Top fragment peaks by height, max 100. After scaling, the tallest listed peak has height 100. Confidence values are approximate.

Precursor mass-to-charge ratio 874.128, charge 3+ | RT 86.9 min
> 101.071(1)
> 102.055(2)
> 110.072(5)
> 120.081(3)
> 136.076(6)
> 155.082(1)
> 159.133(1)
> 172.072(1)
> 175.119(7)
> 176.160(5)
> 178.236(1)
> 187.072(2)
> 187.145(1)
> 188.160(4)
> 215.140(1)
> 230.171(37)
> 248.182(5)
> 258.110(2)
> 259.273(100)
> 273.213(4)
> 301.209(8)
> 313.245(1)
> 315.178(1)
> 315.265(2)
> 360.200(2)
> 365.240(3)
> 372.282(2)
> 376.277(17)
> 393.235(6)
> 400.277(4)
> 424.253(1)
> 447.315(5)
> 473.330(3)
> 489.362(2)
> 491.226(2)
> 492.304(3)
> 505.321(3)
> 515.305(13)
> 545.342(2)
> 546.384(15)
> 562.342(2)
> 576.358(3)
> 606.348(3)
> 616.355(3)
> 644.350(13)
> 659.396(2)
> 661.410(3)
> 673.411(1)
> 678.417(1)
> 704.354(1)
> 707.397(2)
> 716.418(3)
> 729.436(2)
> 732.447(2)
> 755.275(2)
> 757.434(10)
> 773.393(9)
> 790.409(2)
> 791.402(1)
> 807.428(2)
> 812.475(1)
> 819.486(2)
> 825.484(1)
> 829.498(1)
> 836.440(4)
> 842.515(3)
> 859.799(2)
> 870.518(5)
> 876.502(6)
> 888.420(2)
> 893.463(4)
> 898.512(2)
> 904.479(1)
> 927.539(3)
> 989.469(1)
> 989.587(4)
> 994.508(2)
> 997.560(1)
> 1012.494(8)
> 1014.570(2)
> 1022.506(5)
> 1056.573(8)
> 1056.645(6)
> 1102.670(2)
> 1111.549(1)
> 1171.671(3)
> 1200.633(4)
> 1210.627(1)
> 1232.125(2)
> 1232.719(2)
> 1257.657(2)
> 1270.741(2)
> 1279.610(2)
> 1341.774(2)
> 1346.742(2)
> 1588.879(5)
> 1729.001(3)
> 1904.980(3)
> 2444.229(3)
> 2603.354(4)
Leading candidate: (tmt)-YVNTEGEQEAVDTLFYK(tmt)R (prob. 90%)
Monoisotopic mass: 2619.3586 Da
Intensity explained: 23%
Cleavages seen: 13 of 17
Protein match: 3-isopropylmalate dehydrogenase (leuB, P05645)
Observed mass: 2619.362 Da
Order taken from the database: Q8-E9, T13-L14, F15-K17
Ions assigned:
  101.071 imm(Q)
  102.055 imm(E)
  120.081 imm(F)
  136.076 imm(Y)
  175.119 y1
  230.171 whole tag
  365.240 a1
  393.235 b1
  492.304 b2
  606.348 b3
  678.417 y3-17
  707.397 b4
  825.484 y4-17
  836.440 b5
  842.515 y4
  893.463 b6
  994.508 a7
  1022.506 b7
  1056.645 y6
  1171.671 y7
  1270.741 y8
  1279.610 b9
  1341.774 y9

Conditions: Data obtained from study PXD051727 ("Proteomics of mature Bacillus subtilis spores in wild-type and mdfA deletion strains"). Sampled organism(s): Bacillus subtilis PY79. Experimental condition: strain: PY79; material: mature spores; extract: high pH reversed-phase peptide fraction; fraction: 3. Cleavage enzyme: trypsin. The instrument in this experiment was Orbitrap Fusion.